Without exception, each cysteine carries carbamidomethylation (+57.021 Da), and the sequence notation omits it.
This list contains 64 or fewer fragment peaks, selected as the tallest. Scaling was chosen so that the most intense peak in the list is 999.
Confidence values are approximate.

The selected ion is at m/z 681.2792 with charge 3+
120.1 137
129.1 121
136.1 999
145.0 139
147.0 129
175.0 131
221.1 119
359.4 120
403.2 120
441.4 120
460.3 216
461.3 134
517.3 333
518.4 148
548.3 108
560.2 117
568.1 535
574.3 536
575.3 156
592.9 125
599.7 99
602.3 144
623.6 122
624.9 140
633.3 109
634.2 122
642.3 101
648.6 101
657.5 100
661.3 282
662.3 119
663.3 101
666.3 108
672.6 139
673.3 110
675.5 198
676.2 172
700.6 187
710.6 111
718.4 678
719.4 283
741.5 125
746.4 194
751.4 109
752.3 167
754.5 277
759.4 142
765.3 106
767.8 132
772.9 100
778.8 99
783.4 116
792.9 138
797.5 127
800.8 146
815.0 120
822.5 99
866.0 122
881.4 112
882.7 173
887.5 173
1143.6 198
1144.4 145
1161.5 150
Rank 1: YGSGGSSYGSGGGSYGSGGGGGGGR (0.90)
Elemental formula: C81H116N28O35 | Monoisotopic mass: 2040.8158 Da | Mass error: -0.0 ppm | Explained intensity: 46% | Bond coverage: 10 of 24 | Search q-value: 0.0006 | Species: Homo sapiens | Specificity: one end was not made by the enzyme
Identified fragments: imm(Y) 136.1 | y1 175.0 | b2 221.1 | y5 403.2 | y11++ 441.4 | y6 460.3 | y7 517.3 | y7 isotope 518.4 | y8 574.3 | y8 isotope 575.3 | y17++ 642.3 | y9 661.3 | y9 isotope 662.3 | parent-H2O+++ 675.5 | y10 718.4 | y10 isotope 719.4 | b18-H2O++ 754.5 | b8 759.4 | y11 881.4 | b14 1161.5

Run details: Species of origin: Homo sapiens. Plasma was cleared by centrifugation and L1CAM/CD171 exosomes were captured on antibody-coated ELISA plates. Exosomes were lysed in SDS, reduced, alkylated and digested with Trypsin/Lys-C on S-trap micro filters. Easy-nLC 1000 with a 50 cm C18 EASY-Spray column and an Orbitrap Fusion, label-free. Sample conditions: material: neuron-derived exosomes from blood plasma; clinical group: Parkinson disease; extract: L1CAM immunocapture, S-trap tryptic digest. Proteolysis was carried out with trypsin. These are HCD spectra acquired on Orbitrap Fusion. Fragment tolerance: 0.5 m/z.